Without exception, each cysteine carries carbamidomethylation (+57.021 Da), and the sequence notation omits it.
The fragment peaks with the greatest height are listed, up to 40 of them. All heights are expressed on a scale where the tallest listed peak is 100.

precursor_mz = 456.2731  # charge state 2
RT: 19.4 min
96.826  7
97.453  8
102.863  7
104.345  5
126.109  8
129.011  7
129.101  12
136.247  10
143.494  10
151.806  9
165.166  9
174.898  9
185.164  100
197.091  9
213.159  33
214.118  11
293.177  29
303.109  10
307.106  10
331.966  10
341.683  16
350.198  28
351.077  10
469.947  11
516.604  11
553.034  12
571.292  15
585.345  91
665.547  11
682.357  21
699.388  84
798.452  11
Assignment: LVNPANRK
Assignment confidence: 0.90
Also possible: none close
Formula: C39H70N14O11 | Precursor error: -3.5 ppm | Explained intensity: 69% | Cleavages seen: 3 of 7 | From protein: succinate dehydrogenase (Fjoh_3325, A5FEM1) | Protein's organism: Flavobacterium johnsoniae | Measured neutral mass: 910.532 Da | Residues whose order the peaks leave open: P4-K8
Marked peaks:
96.826  7 [none]
97.453  8 [none]
102.863  7 [none]
104.345  5 [none]
126.109  8 [none]
129.011  7 [none]
129.101  12 [y1-H2O]
136.247  10 [none]
143.494  10 [none]
151.806  9 [none]
165.166  9 [none]
174.898  9 [none]
185.164  100 [a2]
197.091  9 [none]
213.159  33 [b2]
214.118  11 [int(VN)]
293.177  29 [y5++]
303.109  10 [none]
307.106  10 [none]
331.966  10 [none]
341.683  16 [y6-NH3++]
350.198  28 [y6++]
351.077  10 [none]
469.947  11 [none]
516.604  11 [none]
553.034  12 [none]
571.292  15 [none]
585.345  91 [y5]
665.547  11 [none]
682.357  21 [y6-NH3]
699.388  84 [y6]
798.452  11 [y7]

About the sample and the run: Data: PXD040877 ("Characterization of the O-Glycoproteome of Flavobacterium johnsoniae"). Taxon: Flavobacterium johnsoniae UW101. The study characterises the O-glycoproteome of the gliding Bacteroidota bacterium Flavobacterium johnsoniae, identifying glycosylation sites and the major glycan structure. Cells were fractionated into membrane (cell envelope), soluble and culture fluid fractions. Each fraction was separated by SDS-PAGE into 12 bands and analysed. Experimental condition: strain: UW101; extract: SDS-PAGE gel bands, trypsin digest. Digestion: trypsin. MS used: Orbitrap Fusion Lumos.